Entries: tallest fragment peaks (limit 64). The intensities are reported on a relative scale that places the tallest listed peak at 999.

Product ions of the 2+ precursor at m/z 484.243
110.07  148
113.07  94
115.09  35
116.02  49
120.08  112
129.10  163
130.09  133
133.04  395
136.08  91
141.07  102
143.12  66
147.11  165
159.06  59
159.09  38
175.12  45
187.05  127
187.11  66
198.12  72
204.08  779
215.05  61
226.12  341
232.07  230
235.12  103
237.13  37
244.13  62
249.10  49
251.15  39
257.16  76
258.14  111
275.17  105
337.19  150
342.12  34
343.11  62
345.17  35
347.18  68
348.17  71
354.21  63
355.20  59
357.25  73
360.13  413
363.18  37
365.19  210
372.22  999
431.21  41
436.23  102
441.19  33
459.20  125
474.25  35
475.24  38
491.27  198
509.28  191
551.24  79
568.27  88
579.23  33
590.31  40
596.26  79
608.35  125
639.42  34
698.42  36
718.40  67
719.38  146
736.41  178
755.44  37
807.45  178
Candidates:
  C[Carbamidomethyl]AQVHPQK	very strong
Molecular formula: C40H66N14O12S
Precursor neutral mass: 966.471 Da
Peak assignments: y3 372.22 | a2 204.08 | b3 360.13 | a1 133.04 | int. PQ 226.12 | b2 232.07 | int. QVH 365.19 | y4-H2O 491.27 | y4 509.28 | y7 807.45 | y6 736.41 | y1 147.11 | y1-H2O 129.10 | immonium H 110.07 | y6-NH3 719.38 | y1-NH3 130.09 | y5 608.35 | b4 459.20 | y2-NH3 258.14 | y2 275.17 | int. HP 235.12 | int. AQVH 436.23 | a5 568.27 | b5 596.26 | y2-H2O 257.16 | int. PQ-CO 198.12 | y3-H2O 354.21 | b3-NH3 343.11 | y3-NH3 355.20 | a4 431.21 | p-H2O++ 475.24 | int. HPQ 363.18 | int. VH 237.13 | b3-H2O 342.12 | b5-NH3 579.23 | b4-H2O 441.19

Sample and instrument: Taxon: Homo sapiens. Recorded for this sample: clinical group: histologically normal; time: adult; material: prostate; extract: SDS-PAGE gel protein fractionation; method: gel fractionation, LTQ Orbitrap Elite; fraction: 17. Which fragmentation method? HCD.